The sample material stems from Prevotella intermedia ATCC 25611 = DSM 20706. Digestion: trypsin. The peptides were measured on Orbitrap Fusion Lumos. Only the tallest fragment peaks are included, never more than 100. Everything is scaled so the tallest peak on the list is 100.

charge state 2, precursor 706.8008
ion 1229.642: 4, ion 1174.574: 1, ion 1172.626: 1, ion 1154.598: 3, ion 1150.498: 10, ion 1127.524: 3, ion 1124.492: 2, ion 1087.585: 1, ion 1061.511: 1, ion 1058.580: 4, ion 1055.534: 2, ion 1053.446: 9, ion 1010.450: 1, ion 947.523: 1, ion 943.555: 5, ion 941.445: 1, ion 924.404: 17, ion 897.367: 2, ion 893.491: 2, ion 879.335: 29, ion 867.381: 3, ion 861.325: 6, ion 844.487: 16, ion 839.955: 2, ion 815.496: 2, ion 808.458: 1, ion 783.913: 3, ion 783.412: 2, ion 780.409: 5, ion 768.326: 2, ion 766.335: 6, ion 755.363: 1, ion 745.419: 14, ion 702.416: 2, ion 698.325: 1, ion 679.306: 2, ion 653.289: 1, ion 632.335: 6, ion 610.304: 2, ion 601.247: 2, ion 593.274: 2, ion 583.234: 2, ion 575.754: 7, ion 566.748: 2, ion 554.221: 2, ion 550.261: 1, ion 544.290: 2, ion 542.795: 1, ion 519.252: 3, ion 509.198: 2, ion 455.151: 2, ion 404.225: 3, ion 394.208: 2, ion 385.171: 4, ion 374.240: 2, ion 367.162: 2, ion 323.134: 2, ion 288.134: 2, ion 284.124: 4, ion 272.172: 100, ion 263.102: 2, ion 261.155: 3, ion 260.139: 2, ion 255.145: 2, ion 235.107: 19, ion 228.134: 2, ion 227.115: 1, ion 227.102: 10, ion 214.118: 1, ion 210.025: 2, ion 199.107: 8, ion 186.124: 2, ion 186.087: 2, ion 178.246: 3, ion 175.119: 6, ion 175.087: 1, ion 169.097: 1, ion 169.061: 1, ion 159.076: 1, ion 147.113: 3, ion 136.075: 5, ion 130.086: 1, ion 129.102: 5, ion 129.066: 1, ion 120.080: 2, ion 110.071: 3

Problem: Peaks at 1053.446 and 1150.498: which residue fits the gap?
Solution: The step is 97.052; proline (P) has residue mass 97.053 and matches it.

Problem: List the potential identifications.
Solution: DFPEGTSEYDPR
Assignment confidence: secure, 99%

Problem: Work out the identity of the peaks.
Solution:
120.080 → Imm-F
136.075 → Imm-Y
159.076 → int(GT)
175.119 → y1
199.107 → int(PE-CO)
227.102 → int(PE)
235.107 → a2
255.145 → y2-NH3
263.102 → b2
272.172 → y2
284.124 → int(PEG)
385.171 → int(PEGT)
550.261 → y4
566.748 → y10-H2O(2+)
575.754 → y10(2+)
601.247 → int(PEGTSE)
679.306 → y5
766.335 → y6
867.381 → y7
924.404 → y8
1053.446 → y9
1150.498 → y10

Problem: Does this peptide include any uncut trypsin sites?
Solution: Zero missed sites.

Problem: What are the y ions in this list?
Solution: y1, y2, y4, y5, y6, y7, y8, y9 and y10.

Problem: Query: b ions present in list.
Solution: b2.

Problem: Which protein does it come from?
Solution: DUF1015 domain-containing protein (CTM62_02790, A0A2D3L5B7), residues 53 to 64 (shared; other genes: 8).